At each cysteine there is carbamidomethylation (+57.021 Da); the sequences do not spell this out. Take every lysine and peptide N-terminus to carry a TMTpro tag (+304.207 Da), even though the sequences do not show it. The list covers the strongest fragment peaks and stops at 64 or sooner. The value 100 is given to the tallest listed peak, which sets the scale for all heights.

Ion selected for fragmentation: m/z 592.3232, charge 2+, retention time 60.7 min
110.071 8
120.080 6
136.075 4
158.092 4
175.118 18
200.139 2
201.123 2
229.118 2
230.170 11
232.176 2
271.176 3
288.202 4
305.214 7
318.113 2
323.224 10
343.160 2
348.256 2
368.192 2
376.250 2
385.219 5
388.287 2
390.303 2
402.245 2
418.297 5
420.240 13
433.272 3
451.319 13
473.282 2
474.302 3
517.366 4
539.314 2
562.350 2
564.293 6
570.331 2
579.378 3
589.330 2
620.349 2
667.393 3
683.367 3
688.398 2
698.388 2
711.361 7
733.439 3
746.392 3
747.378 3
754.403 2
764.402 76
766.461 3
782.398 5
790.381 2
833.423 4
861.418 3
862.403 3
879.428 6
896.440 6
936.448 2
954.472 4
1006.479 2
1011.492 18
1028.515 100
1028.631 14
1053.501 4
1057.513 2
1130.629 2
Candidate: N(deam)GSFANLR (confidence 99%)
Mods: deamidation on N1; Theoretical neutral mass: 1182.6318 Da; Mass error: +0.1 ppm; Share of listed intensity explained: 40%; Bonds covered: 6 of 7; Observed mass: 1182.632 Da; Order taken from the database: G2-S3
Annotation:
y7: 764.40
y1: 175.12
b1: 420.24
b4: 711.36
whole tag: 305.21
b3: 564.29
b6: 896.44
imm(F): 120.08
b5: 782.40
y3-NH3: 385.22
y2: 288.20
y1-NH3: 158.09
y7-H2O: 746.39
y2-NH3: 271.18
a4: 683.37
y7-NH3: 747.38
y4: 473.28
y5: 620.35
y3: 402.25
a5: 754.40

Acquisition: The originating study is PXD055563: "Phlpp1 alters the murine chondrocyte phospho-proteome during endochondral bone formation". The sample comes from Mus musculus. Experimental condition: material: chondrocytes; extract: total protein (unenriched); fraction: 11. The sample was digested using trypsin. Instrument: Orbitrap Fusion Lumos.